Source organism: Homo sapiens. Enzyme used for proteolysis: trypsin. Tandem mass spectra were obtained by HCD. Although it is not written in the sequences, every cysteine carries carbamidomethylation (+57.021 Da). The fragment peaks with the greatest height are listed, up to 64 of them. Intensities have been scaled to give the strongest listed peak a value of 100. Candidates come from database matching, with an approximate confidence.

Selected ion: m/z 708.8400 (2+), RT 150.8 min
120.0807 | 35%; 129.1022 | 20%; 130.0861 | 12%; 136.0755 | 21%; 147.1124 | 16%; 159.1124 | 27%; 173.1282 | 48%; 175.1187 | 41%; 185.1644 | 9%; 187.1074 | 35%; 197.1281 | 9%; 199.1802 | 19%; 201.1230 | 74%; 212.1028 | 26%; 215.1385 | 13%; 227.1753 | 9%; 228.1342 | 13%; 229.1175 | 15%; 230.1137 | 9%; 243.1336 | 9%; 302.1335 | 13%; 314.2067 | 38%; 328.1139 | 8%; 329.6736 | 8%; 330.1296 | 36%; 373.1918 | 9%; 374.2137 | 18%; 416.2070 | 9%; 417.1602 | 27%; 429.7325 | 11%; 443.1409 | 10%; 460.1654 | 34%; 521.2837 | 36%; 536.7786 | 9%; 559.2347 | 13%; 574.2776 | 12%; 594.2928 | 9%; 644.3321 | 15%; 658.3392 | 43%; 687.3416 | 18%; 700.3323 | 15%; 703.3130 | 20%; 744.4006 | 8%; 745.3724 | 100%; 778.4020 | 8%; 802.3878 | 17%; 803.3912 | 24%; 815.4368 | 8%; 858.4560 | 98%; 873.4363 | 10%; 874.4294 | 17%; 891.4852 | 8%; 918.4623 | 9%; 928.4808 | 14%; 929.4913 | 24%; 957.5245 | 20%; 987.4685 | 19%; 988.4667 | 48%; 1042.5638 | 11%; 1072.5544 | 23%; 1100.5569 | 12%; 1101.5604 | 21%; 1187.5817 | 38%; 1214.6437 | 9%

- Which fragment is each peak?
  y1 +R at 175.1187; y3 +AQ at 374.2137; y4 +F at 521.2837; y5 +H at 658.3392; y6 +S at 745.3724; y6 2+ at 373.1918; y7 +L at 858.4560; y7 2+ at 429.7325; y8 +V at 957.5245; y9 +D at 1072.5544; y9 2+ at 536.7786; y10 +D at 1187.5817; y10 2+ at 594.2928; b2 +(+43.01)-SV at 230.1137; b4 +DD at 460.1654; b5 +V at 559.2347; b2-H2O at 212.1028; prec-NH3 2+ at 700.3323; internal-LS-CO at 173.1282; internal-LS at 201.1230; internal-VDD at 330.1296; F immonium at 120.0807

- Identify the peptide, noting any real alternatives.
  (+43.01)-SVDDVLSHFAQR
Match confidence: fairly confident
Not ruled out: none

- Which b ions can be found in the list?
  b2, b4 and b5.

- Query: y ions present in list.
  y1, y3, y4, y5, y6, y7, y8, y9 and y10.

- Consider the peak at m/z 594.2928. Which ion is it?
  What appears at m/z 594.2928 is y10 2+, namely the last 10 residues (DDVLSHFAQR), charge 2+.